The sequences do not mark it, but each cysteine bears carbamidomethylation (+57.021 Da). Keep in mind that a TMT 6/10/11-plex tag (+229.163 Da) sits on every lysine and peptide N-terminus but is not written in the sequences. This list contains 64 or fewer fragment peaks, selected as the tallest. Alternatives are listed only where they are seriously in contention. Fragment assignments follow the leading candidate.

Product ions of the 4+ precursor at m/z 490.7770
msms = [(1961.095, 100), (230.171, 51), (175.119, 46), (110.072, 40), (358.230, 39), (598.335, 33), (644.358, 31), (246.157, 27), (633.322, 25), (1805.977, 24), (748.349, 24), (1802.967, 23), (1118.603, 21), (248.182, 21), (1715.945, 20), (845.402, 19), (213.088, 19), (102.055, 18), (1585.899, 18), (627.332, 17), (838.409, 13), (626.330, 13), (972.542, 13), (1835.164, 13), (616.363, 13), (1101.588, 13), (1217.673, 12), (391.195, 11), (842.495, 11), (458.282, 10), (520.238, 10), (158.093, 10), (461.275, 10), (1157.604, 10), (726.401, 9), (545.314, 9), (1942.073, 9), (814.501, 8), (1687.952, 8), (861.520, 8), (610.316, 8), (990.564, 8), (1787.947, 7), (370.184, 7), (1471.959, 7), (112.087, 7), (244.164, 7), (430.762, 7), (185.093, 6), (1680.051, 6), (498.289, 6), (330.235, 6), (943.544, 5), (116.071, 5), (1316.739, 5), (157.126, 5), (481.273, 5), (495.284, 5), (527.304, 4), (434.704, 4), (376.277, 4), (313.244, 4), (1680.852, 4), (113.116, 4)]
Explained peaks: [(175.119, "y1 +R"), (246.157, "y2 +A"), (430.762, "y6++"), (495.284, "y7++ +E"), (1118.603, "y8 +E"), (1217.673, "y9 +V"), (1316.739, "y10 +V"), (644.358, "b3 +REE"), (842.495, "b5 +VV"), (1157.604, "b8 +EEG"), (1585.899, "b10 +AK"), (158.093, "y1-NH3"), (972.542, "y7-NH3"), (498.289, "b2-NH3"), (627.332, "b3-NH3"), (726.401, "b4-NH3"), (616.363, "a3"), (814.501, "a5"), (102.055, "Imm-E"), (112.087, "Imm-R-NH3"), (230.171, "cleaved tag")]
What it could be:
1. REEVVEEGAKEAR, probability 99%
Mods: only the fixed ones
Error: -0.1 ppm
Explained intensity: 36%
Cleavages seen: 9 of 12
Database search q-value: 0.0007
Protein's organism: Homo sapiens
Order taken from the database: R1-E3, A9-K10

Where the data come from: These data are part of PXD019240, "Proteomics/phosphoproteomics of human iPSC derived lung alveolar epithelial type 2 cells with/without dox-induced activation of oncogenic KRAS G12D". The material is from Homo sapiens. Sample details: strain: iPSC line with NKX2-1 GFP and SFTPC tdTomato reporters; material: iPSC-derived alveolar epithelial type 2 cells; genotype: doxycycline-inducible KRAS G12D in AAVS1; extract: whole proteome; tmt mix: doxycycline vs vehicle. Protein cleavage by trypsin. Mass spectrometer: Q Exactive HF-X. The peak lists were processed by MaxQuant, which moves fragments of known charge to their 1+ m/z.